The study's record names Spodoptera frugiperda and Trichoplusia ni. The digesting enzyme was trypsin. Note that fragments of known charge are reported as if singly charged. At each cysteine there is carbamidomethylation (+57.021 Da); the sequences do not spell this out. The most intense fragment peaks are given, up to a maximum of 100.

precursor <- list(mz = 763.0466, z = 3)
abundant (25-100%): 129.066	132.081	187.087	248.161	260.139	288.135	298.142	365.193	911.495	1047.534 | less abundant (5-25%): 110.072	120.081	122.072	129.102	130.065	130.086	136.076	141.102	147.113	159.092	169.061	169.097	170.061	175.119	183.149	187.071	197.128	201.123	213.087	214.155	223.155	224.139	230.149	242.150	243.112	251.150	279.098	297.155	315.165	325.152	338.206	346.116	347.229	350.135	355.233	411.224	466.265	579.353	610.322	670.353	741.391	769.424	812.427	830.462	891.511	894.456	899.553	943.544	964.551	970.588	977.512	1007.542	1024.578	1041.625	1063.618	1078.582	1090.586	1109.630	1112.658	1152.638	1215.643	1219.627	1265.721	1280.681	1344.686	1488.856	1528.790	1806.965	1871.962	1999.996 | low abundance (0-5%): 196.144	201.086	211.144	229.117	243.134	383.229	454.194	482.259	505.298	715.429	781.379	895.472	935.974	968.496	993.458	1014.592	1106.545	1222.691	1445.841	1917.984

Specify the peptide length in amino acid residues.
Residues: 21.

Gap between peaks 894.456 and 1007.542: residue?
The gap amounts to 113.086; the matching residue is leucine or isoleucine (L/I) at residue mass 113.084.

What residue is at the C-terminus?
K, lysine.

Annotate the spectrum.
147.113  y1
248.161  y2
347.229  y3
505.298  y5
781.379  y7
894.456  y8
1007.542  y9
1078.582  y10
1215.643  y11
1344.686  y12
1528.790  y14
935.974  y18^2
1999.996  y19
288.135  b2
129.102  y1-H2O
130.086  y1-NH3
230.149  y2-H2O
201.123  y4-NH3^2
830.462  y8-CH4SO
943.544  y9-CH4SO
1280.681  y12-CH4SO
1806.965  y18-CH4SO
260.139  a2
110.072  imm. H
159.092  imm. W

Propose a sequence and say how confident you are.
TWEGGVEALEHALLM[+15.9949]ESAVTK, confident, 99%

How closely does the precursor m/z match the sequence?
The theoretical m/z is 763.0473, which gives an error of -1.0 ppm.